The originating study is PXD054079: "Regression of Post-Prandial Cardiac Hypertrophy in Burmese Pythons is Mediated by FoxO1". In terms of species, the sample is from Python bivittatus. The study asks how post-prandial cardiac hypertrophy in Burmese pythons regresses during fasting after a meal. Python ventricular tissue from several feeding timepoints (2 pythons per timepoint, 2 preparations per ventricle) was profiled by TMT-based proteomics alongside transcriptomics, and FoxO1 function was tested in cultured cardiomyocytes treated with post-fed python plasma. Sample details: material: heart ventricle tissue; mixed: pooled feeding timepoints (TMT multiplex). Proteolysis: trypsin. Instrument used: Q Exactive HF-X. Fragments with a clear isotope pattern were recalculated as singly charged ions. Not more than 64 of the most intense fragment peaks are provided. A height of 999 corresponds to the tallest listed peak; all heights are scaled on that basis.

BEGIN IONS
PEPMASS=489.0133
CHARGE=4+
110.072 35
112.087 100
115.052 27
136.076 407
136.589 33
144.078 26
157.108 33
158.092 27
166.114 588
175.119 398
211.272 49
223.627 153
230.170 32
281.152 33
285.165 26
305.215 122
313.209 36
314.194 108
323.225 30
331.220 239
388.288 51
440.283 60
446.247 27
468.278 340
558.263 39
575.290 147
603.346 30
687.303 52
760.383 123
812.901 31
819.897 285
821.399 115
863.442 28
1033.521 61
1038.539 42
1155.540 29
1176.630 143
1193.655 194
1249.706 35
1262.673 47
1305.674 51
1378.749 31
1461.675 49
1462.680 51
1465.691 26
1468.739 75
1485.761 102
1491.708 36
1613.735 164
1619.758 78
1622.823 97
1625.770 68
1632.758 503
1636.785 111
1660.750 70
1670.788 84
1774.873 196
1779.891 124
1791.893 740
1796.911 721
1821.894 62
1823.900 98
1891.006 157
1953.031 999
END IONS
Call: [TMTpro]-YYEGK[TMTpro]EEDRR
How sure: 0.99
PTMs: a TMTpro tag on the N-terminus and a TMTpro tag on K5; Molecular formula: C73[13C]14H135N19[15N]4O27; Theoretical neutral mass: 1952.0249 Da; Precursor mass error: -0.4 ppm; Matched intensity: 52%; Protein: Cytochrome c oxidase assembly factor 5 (LOC103059659, A0A9F2NIR8); Organism: Python bivittatus; Neutral mass: 1952.024 Da; Residues whose order the peaks leave open: Y2-E3, G4-K5
Annotation: 1953.031 parent, 166.114 y2++, 136.076 immonium Y, 175.119 y1, 468.278 b1, 331.220 y2, 1193.655 y7, 223.627 y3++, 575.290 y4, 1176.630 y7-NH3, 760.383 b3, 305.215 intact tag, 314.194 y2-NH3, 1485.761 y9, 112.087 immonium R-NH3, 1622.823 b8, 1468.739 y9-NH3, 440.283 a1, 687.303 y5-NH3, 1305.674 y8-NH3, 558.263 y4-NH3, 313.209 y2-H2O, 1249.706 b5, 157.108 y1-H2O, 1378.749 b6, 603.346 a2, 446.247 y3, 158.092 y1-NH3